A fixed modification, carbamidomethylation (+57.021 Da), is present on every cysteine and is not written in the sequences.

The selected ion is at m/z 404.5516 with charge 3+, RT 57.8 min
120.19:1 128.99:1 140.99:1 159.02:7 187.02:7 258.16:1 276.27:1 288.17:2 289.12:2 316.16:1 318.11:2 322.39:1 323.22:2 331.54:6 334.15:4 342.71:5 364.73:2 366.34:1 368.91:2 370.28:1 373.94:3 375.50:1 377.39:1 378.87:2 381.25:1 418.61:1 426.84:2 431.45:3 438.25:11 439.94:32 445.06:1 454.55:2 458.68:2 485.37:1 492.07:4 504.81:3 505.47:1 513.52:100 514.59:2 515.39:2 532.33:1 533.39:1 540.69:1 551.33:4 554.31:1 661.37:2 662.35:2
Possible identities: {"DAFAKQLGYAK": 0.99}
Modifications: none
Molecular formula: C56H86N14O16
Precursor mass error: -1.4 ppm
Explained intensity: 70%
Backbone bonds with an ion: 4 of 10
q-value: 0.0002
Ions assigned: y_9++ at 513.52, y_8++ at 439.94, y_4 at 438.25, b_2 at 187.02, a_2 at 159.02, y_5 at 551.33, b_3 at 334.15, b_6 at 661.37, b_7-H2O++ at 378.87

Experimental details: Sample organism: Schizosaccharomyces pombe OY26. Conditions of this sample: strain: oy26; material: whole cell lysate; extract: in-gel digest with AspN. Cleavage enzyme: Asp-N. Run on LTQ Orbitrap Elite, fragmented with CID. Fragment tolerance: 0.5 m/z.